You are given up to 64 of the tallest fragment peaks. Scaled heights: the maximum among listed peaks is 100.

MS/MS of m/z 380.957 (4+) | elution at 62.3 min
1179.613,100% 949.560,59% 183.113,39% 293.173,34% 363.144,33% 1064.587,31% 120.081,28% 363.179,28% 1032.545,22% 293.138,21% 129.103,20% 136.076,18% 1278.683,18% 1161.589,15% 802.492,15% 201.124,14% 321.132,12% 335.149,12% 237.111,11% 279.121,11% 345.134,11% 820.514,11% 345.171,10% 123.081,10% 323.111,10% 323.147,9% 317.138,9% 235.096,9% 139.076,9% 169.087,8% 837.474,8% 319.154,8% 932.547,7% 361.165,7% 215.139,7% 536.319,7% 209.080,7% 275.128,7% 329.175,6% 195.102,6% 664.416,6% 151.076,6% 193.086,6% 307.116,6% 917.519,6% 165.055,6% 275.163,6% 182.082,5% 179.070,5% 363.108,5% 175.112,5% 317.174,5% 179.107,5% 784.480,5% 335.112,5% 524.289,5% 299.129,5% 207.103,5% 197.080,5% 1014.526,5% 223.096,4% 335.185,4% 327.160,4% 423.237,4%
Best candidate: IEVDDERKLRTF, near certain, 99%
Calculated monoisotopic mass: 1519.7995 Da; Intensity explained: 34%; Cleavages seen: 8 of 11; Observed mass: 1519.799 Da; Residues the ladder does not order: I1-E2, R10-F12
Fragment ions: y3 (423.237), y4 (536.319), y5 (664.416), y6 (820.514), y7 (949.560), y8 (1064.587), y9 (1179.613), y10 (1278.683), b8+++ (329.175), y8-NH3++ (524.289), a2 (215.139), Imm-F (120.081)

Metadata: This sample is of Homo sapiens origin. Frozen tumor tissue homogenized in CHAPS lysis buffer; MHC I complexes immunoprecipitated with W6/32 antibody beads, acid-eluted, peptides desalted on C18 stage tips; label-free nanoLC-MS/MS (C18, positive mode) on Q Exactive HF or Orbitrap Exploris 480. Sample details: material: lung tumor tissue; clinical group: non-small cell lung carcinoma; extract: MHC class I immunoprecipitation (W6/32), eluted peptides. No protease was added before measurement.